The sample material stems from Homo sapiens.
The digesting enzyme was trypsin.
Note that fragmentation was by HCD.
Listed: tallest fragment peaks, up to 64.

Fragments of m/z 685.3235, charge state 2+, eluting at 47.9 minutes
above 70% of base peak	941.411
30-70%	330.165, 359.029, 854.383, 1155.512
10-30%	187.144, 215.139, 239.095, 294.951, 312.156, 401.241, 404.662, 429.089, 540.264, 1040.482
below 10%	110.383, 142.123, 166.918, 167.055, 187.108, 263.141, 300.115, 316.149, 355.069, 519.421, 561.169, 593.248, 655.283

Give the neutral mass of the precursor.
The calculation (m/z − 1.00728) × 2 returns 1368.632 Da.

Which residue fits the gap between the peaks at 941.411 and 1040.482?
The gap comes to 99.071. The residue that fits is valine (V), residue mass 99.068.

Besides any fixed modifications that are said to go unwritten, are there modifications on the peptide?
Modifications to report: none.

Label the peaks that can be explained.
ion	m/z
y4	540.264
y5	655.283
y7	854.383
y8	941.411
y9	1040.482
y10	1155.512
b2	215.139
b3	330.165
b3-H2O	312.156
a2	187.144
internal VS	187.108
internal TDV	316.149

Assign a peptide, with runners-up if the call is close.
1) LTDVSAQDFSMR (99%)

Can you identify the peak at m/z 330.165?
The signal at m/z 330.165 is annotated b3: the first 3 residues (LTD), charge 1+.

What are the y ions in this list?
y4, y5, y7, y8, y9 and y10.

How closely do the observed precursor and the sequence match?
The calculated value is m/z 685.3245, and the resulting error is -1.4 ppm.

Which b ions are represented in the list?
b2 and b3.